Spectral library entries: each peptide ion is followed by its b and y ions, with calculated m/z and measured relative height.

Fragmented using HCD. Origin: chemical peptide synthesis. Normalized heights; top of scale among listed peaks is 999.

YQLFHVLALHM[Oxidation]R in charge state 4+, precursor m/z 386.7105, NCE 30
175.119 = 538 <y1+>
230.110 = 460 <y3++>
286.652 = 235 <y4++>
292.129 = 530 <b2+>
322.154 = 378 <y2+>
331.520 = 668 <y8+++>
345.174 = 36 <b5++>
378.713 = 513 <y6++>
380.543 = 345 <y9+++>
405.213 = 223 <b3+>
418.238 = 102 <y10+++>
428.247 = 287 <y7++>
459.213 = 999 <y3+>
496.777 = 549 <y8++>
570.311 = 149 <y9++>
572.297 = 424 <y4+>
643.334 = 743 <y5+>
756.419 = 616 <y6+>
855.487 = 258 <y7+>

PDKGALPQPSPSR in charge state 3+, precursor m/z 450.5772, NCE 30
175.119 = 55 <y1+>
180.106 = 16 <y3++>
213.087 = 33 <b2+>
272.148 = 128 <y5++>
291.666 = 20 <b6++>
340.192 = 105 <b7++>
341.182 = 56 <b3+>
359.204 = 118 <y3+>
384.704 = 33 <y7++>
404.222 = 77 <b8++>
441.246 = 35 <y8++>
446.236 = 81 <y4+>
469.241 = 45 <b5+>
543.289 = 999 <y5+>
582.325 = 243 <b6+>
671.347 = 35 <y6+>
679.377 = 31 <b7+>
807.436 = 25 <b8+>

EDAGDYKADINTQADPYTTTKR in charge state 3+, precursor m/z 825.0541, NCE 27
175.119 = 105 <y1+>
245.077 = 136 <b2+>
316.114 = 64 <b3+>
433.740 = 803 <y7++>
488.162 = 49 <b5+>
491.254 = 155 <y8++>
505.309 = 57 <y4+>
526.772 = 81 <y9++>
606.357 = 169 <y5+>
641.325 = 145 <y11++>
647.283 = 128 <b12++>
769.420 = 82 <y6+>
866.473 = 999 <y7+>
911.968 = 56 <y16++>
965.385 = 90 <b9+>
981.500 = 370 <y8+>
993.500 = 87 <y17++>
1052.537 = 381 <y9+>
1078.469 = 110 <b10+>
1180.596 = 105 <y10+>
1192.512 = 103 <b11+>
1293.559 = 83 <b12+>
1421.618 = 46 <b13+>
1607.682 = 128 <b15+>

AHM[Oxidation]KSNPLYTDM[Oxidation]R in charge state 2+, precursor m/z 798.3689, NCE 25
209.103 = 665 <b2+>
322.154 = 820 <y2+>
356.139 = 759 <b3+>
484.234 = 193 <b4+>
538.229 = 471 <y4+>
685.309 = 326 <b6+>
694.321 = 999 <y11++>
762.850 = 629 <y12++>
911.429 = 674 <y7+>
1025.472 = 431 <y8+>
1112.504 = 641 <y9+>
1240.599 = 420 <y10+>
1274.583 = 620 <b11+>
1387.634 = 364 <y11+>

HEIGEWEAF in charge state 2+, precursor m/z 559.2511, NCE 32
166.086 = 999 <y1+>
237.123 = 242 <y2+>
267.109 = 98 <b2+>
376.672 = 30 <b6++>
380.193 = 62 <b3+>
437.214 = 28 <b4+>
566.257 = 336 <b5+>
752.336 = 340 <b6+>
881.379 = 325 <b7+>
952.416 = 183 <b8+>

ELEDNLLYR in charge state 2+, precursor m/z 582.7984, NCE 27
175.119 = 999 <y1+>
243.134 = 428 <b2+>
338.182 = 641 <y2+>
451.266 = 789 <y3+>
793.420 = 265 <y6+>
922.463 = 576 <y7+>